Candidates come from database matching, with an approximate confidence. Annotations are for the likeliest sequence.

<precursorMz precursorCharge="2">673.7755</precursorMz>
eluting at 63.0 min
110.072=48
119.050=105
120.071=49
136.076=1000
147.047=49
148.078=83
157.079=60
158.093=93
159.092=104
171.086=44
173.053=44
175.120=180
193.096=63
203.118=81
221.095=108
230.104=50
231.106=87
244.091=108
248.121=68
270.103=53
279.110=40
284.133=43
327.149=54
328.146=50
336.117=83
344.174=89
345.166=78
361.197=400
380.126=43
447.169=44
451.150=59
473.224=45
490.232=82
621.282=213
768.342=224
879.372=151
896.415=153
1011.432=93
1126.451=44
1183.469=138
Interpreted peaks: 136.08 immonium Y; 158.09 y_1-NH3; 159.09 immonium W; 173.05 int(GD); 175.12 y_1; 193.10 a_2; 221.10 b_2; 244.09 int(DQ); 336.12 b_3; 344.17 y_2-NH3; 361.20 y_2; 447.17 int(MEW); 451.15 b_4; 473.22 y_3-NH3; 490.23 y_3; 621.28 y_4; 768.34 y_5; 879.37 y_6-NH3; 896.42 y_6; 1011.43 y_7; 1126.45 y_8; 1183.47 y_9
Likeliest peptide: YGDDQFMEWR (prob. 99%)
Modified residues: none; Elemental formula: C60H79N15O19S; Calculated mass: 1345.5397 Da; Intensity explained: 76%; Bonds covered: 9 of 9; Source protein: 2,3-bisphosphoglycerate-dependent phosphoglycerate mutase (gpmA, Q8NTA5); Residues: 107-116; Taxon: Corynebacterium glutamicum; Precursor neutral mass: 1345.536 Da

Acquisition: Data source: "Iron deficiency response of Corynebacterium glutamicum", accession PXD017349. The origin of the sample is Corynebacterium glutamicum ATCC 13032. Digestion protease: trypsin. Acquisition was done on TripleTOF 6600.